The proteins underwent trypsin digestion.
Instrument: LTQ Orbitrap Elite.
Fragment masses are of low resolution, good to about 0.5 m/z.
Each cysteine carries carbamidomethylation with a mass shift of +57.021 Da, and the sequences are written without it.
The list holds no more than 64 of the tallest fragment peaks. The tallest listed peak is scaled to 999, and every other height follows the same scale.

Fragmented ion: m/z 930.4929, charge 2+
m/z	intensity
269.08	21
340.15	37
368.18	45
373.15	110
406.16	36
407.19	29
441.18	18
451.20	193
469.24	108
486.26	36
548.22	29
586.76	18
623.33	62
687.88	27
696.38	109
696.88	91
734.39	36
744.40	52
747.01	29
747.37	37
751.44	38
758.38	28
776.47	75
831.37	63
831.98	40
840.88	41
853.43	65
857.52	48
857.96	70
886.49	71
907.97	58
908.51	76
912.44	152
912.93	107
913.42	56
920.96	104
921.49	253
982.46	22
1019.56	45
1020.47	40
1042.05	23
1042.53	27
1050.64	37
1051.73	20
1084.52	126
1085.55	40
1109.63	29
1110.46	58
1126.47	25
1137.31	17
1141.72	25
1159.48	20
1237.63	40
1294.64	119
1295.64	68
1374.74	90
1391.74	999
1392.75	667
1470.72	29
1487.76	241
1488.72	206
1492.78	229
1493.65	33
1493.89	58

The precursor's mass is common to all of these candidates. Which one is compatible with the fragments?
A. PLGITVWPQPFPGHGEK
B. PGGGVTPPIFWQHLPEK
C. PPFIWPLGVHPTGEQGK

Choice B, PGGGVTPPIFWQHLPEK. Matched b and y ions: 1 for A, 22 for B and 3 for C.

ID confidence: secure, 99%
Identified fragments:
269.08  b(4)
340.15  a(5)
368.18  b(5)
373.15  y(3)
441.18  a(6)
451.20  b(6)-H2O
469.24  b(6)
486.26  y(4)
548.22  b(7)-H2O
623.33  y(5)
696.38  y(11)++
734.39  y(6)-NH3
747.01  y(12)++
751.44  y(6)
758.38  b(9)-H2O
776.47  b(9)
853.43  y(15)++
921.49  precursor-H2O++
1084.52  y(8)
1085.55  y(8) M+1
1109.63  b(11)
1237.63  b(12)
1294.64  y(10)
1295.64  y(10) M+1
1374.74  b(13) or y(11)-NH3
1391.74  y(11)
1392.75  y(11) M+1
1470.72  b(14)-NH3
1487.76  b(14)
1488.72  b(14) M+1
1492.78  y(12)
1493.65  y(12) M+1